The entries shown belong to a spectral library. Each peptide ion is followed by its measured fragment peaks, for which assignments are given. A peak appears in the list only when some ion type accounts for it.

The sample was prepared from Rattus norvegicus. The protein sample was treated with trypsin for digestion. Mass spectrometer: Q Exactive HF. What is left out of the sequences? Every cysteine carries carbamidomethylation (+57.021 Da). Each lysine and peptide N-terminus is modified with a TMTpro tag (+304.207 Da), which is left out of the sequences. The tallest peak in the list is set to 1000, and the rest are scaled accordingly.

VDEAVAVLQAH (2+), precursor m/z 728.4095
1229.707: 47 (b9), 1101.648: 162 (b8), 988.564: 431 (b7), 960.570: 33 (a7), 889.495: 1000 (b6), 818.458: 693 (b5), 790.464: 60 (a5), 719.390: 688 (b4),
691.394: 43 (a4), 648.352: 183 (b3), 638.362: 35 (y6), 519.310: 378 (b2), 468.256: 79 (y4), 404.283: 188 (b1), 376.288: 59 (a1), 355.173: 47 (y3),
338.146: 89 (y3-17), 337.162: 51 (y3-18), 305.214: 102 (cleaved tag), 245.077: 79 (int. DE), 242.150: 49 (int. LQ), 227.114: 266 (y2), 209.103: 62 (y2-18), 156.077: 700 (y1),
110.071: 444 (immonium H)
Confidence in the match: 99%

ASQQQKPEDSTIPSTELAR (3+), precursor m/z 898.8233
2694.453: 1000 (precursor), 2319.210: 54 (y18), 1922.047: 84 (b12), 1904.035: 32 (b12-18), 1848.004: 67 (y14), 1808.961: 77 (b11), 1790.950: 44 (b11-18), 1620.883: 107 (b9),
1505.855: 27 (b8), 1415.701: 390 (y13), 1279.761: 258 (b6), 1251.766: 55 (a6), 1189.606: 58 (y11), 1074.579: 253 (y10), 987.542: 41 (y9), 886.499: 40 (y8),
847.459: 67 (b5), 773.415: 300 (y7), 756.387: 27 (y7-17), 719.401: 51 (b4), 591.342: 34 (b3), 376.251: 50 (b1), 359.240: 30 (y3), 305.214: 70 (cleaved tag),
175.119: 57 (y1)
Confidence in the match: 99%

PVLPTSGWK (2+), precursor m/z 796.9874
1592.966: 802 (precursor), 1142.649: 73 (b8), 1114.653: 45 (a8), 1092.638: 196 (y7), 979.553: 1000 (y6), 961.542: 64 (y6-18), 956.574: 53 (b7), 899.554: 35 (b6),
882.500: 78 (y5), 812.520: 47 (b5), 781.452: 160 (y4), 694.422: 136 (y3), 637.399: 86 (y2), 614.419: 654 (b3), 586.424: 123 (a3), 501.336: 579 (b2),
473.341: 214 (a2), 451.320: 245 (y1), 305.214: 285 (cleaved tag), 159.091: 44 (immonium W)
Confidence in the match: 99%

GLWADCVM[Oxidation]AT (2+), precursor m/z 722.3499
1106.562: 154 (b7), 1078.568: 95 (a7), 1007.494: 637 (b6), 979.499: 262 (a6), 847.463: 951 (b5), 732.437: 698 (b4), 661.400: 1000 (b3), 633.405: 107 (a3),
475.320: 534 (b2), 447.325: 72 (a2), 362.236: 107 (b1), 338.138: 75 (y3), 320.127: 134 (y3-18), 305.214: 248 (cleaved tag), 274.140: 62 (y3-64), 173.092: 102 (y2-18),
159.092: 148 (immonium W)
Confidence in the match: 99%

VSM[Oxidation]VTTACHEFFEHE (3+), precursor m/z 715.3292
1795.864: 67 (b13-64), 1666.820: 51 (b12-64), 1583.751: 69 (b11), 1519.754: 100 (b11-64), 1436.683: 129 (b10), 1407.564: 66 (y11), 1372.685: 166 (b10-64), 1307.641: 45 (b9),
1306.515: 85 (y10), 1205.468: 75 (y9), 1170.584: 40 (b8), 1134.430: 99 (y8), 1106.585: 60 (b8-64), 1010.551: 35 (b7), 974.400: 155 (y7), 946.551: 37 (b7-64),
921.503: 65 (b6-18), 837.342: 97 (y6), 820.456: 35 (b5-18), 819.331: 47 (y6-18), 774.468: 92 (b5-64), 737.421: 96 (b4), 708.299: 110 (y5), 690.288: 90 (y5-18),
673.421: 85 (b4-64), 638.350: 233 (b3), 620.340: 122 (b3-18), 574.352: 125 (b3-64), 561.229: 50 (y4), 491.315: 164 (b2), 473.305: 126 (b2-18), 427.139: 41 (int. CHE),
414.177: 41 (int. HEF), 404.283: 180 (b1), 396.151: 39 (y3-18), 376.288: 43 (a1), 305.215: 58 (cleaved tag), 298.097: 48 (int. CH), 285.119: 302 (y2), 267.109: 132 (y2-18),
120.081: 73 (immonium F), 110.071: 1000 (immonium H)
Confidence in the match: 99%